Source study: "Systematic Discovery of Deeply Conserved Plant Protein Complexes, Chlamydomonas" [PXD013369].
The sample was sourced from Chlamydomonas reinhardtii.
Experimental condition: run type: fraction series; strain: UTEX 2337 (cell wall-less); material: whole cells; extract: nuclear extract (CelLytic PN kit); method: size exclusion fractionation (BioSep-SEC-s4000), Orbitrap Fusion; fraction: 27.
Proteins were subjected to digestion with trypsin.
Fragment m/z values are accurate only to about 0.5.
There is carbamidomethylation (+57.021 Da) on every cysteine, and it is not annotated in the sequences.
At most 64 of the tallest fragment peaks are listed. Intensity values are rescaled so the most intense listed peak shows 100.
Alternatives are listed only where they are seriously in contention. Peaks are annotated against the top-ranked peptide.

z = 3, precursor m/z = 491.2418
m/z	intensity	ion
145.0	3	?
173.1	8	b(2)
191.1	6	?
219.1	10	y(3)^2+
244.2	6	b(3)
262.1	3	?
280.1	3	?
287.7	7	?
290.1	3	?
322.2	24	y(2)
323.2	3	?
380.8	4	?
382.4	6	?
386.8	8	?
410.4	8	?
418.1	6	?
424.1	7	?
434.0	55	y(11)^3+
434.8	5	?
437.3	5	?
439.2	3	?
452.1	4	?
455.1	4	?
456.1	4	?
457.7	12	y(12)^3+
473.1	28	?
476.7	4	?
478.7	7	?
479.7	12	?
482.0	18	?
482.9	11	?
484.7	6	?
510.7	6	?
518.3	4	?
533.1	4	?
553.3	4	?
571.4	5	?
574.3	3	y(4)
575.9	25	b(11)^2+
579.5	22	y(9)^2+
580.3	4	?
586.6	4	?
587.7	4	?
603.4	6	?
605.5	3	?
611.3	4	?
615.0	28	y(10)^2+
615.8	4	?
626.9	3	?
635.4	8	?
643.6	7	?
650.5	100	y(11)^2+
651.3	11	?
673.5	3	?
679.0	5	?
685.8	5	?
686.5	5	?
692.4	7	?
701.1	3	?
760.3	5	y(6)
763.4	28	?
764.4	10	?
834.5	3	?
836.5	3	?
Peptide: TAAAHFIGEHDFR
ID confidence: secure
Chemical formula: C66H94N20O19 | Bond coverage: 8 of 12 | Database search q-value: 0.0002 | Species: Chlamydomonas reinhardtii | Precursor neutral mass: 1470.704 Da | Order not shown by the fragments: H5-I7, G8-E9, F12-R13